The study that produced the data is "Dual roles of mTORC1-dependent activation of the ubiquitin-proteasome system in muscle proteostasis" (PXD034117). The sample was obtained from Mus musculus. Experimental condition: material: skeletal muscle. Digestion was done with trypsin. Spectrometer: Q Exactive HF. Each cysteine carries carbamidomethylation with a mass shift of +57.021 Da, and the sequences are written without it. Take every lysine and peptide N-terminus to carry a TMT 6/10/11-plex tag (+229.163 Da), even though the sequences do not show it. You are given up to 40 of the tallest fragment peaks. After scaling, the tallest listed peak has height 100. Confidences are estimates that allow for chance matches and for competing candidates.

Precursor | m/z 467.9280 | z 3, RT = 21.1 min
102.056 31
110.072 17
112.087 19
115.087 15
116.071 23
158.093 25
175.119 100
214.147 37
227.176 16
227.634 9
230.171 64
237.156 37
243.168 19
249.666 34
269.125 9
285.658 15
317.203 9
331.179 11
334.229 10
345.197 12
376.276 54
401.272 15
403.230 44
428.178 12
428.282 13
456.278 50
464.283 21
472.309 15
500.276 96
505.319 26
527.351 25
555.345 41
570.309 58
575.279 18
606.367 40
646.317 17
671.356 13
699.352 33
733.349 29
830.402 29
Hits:
1) SRVPSAGDVER (confident, 99%)
Intensity explained: 53%; Backbone bonds with an ion: 8 of 10; Observed mass: 1400.762 Da; Order not shown by the fragments: G7-D8, V9-E10
Explained peaks:
mz,ion
102.056,imm E
112.087,imm R-NH3
158.093,y1-NH3
175.119,y1
230.171,whole tag
237.156,b2++
317.203,b1
403.230,y3
428.178,internal PSAGD
456.278,b2-NH3
500.276,b8++
555.345,b3-NH3
575.279,y5
646.317,y6
733.349,y7
830.402,y8